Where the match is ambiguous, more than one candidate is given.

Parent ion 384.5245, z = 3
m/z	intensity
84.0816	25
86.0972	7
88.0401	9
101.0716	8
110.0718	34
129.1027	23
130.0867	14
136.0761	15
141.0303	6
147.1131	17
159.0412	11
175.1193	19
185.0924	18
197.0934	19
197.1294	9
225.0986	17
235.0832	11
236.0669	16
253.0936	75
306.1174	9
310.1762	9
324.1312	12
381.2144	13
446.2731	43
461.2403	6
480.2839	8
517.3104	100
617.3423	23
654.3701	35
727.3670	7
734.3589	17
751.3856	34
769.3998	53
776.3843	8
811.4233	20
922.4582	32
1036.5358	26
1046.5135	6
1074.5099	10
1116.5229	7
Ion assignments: imm H (110.0718) | y8-NH3 (922.4582) | y9 (1036.5358) | imm K-NH3 (84.0816) | y5 (617.3423) | y1-H2O (129.1027) | y7 (811.4233) | a2 (185.0924) | y1 (147.1131) | imm Y (136.0761) | y1-NH3 (130.0867) | y3 (381.2144) | a1 (88.0401) | y2 (310.1762) | y4 (480.2839) | imm Q (101.0716)
Best hit: DPQGHHVAYK
Match probability: 99%
Next best: none in contention
PTMs: none
Chemical formula: C51H74N16O15
Monoisotopic mass: 1150.5520 Da
Backbone bonds with an ion: 7 of 9
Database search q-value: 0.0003
Measured neutral mass: 1150.552 Da

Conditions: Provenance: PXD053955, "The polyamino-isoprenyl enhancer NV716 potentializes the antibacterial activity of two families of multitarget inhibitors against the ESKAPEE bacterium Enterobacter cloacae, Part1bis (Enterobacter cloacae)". In terms of species, the sample is from Enterobacter cloacae. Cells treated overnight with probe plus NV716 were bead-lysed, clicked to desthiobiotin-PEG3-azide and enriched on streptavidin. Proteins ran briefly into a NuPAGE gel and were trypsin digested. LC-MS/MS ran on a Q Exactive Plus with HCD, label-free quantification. Recorded for this sample: strain: ATCC 23355; material: cell lysate; extract: streptavidin enrichment of click-labelled proteins. The peptides come from proteins digested with trypsin. MS used: Q Exactive Plus. Where isotope peaks gave a fragment's charge, it was converted to its singly charged m/z.